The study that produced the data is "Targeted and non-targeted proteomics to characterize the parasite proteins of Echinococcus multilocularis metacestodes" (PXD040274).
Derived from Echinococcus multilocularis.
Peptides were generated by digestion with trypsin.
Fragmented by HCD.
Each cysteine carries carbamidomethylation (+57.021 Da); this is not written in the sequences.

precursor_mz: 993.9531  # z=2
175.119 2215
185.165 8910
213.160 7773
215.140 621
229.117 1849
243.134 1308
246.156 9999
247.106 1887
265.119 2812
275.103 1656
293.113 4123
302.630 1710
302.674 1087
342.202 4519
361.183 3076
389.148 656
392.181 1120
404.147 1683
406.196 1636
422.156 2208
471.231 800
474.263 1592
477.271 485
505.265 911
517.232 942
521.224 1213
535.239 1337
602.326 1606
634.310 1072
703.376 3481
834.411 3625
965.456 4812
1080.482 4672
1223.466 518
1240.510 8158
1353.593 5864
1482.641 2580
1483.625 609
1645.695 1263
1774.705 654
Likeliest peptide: IVEYELCDMMTQIDAR
Posterior probability: 99%
Elemental formula: C83H135N21O29S3 | Mass error: +1.0 ppm | Explained intensity: 92% | Bond coverage: 14 of 15 | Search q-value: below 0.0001 | Measured neutral mass: 1985.892 Da | Residues the ladder does not order: I1-V2
Assignments: 246.156 is y2 | 185.165 is a2 | 1240.510 is y10 | 213.160 is b2 | 1353.593 is y11 | 965.456 is y8 | 1080.482 is y9 | 342.202 is b3 | 293.113 is int(EY) | 834.411 is y7 | 703.376 is y6 | 361.183 is y3 | 265.119 is int(EY-CO) | 1482.641 is y12 | 175.119 is y1 | 422.156 is int(EYE) | 229.117 is int(VE) | 404.147 is int(EYE-H2O) | 275.103 is int(EY-H2O) | 406.196 is int(YEL) | 602.326 is y5 | 474.263 is y4 | 535.239 is int(EYEL) | 243.134 is int(EL) | 1645.695 is y13 | 521.224 is int(VEYE) | 392.181 is int(VEY) | 634.310 is b5 | 505.265 is b4 | 389.148 is int(LCD) | 215.140 is int(EL-CO) | 477.271 is a4